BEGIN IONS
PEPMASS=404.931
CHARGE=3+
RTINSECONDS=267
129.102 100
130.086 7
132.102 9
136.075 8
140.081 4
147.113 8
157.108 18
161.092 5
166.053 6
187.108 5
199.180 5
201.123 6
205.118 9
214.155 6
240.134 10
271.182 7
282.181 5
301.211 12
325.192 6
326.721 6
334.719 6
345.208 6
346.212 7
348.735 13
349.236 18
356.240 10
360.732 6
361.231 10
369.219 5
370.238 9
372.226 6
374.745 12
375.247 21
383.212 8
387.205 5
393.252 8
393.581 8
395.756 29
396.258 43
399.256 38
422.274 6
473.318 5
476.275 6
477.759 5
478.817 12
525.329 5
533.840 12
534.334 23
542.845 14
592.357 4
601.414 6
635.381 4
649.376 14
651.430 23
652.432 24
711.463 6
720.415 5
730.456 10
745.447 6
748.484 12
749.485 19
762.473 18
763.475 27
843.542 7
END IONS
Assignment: KQLIEKRIGK, 0.99
Modified residues: none
Share of listed intensity explained: 36%
Neutral mass: 1211.771 Da
Peak annotations: y1-H2O 129.102, y1-NH3 130.086, y1 147.113, y2-NH3 187.108, b2-NH3 240.134, y5++ 301.211, precursor-NH3+++ 399.256, y7++ 422.274, y4 473.318, y8++ 478.817, b9-NH3++ 525.329, b9++ 533.840, y9-NH3++ 534.334, y9++ 542.845, y5 601.414, y6 730.456, y7 843.542

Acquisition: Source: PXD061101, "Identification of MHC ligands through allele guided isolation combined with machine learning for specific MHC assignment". The biological material was derived from Homo sapiens. Sample details: strain: LP-1; material: cell line MHC class I immunopeptides; extract: 35% acetonitrile C18 elution. A protease was not used on the sample before the peptides were measured. The measurements used Q Exactive as the mass spectrometer and HCD for fragmentation.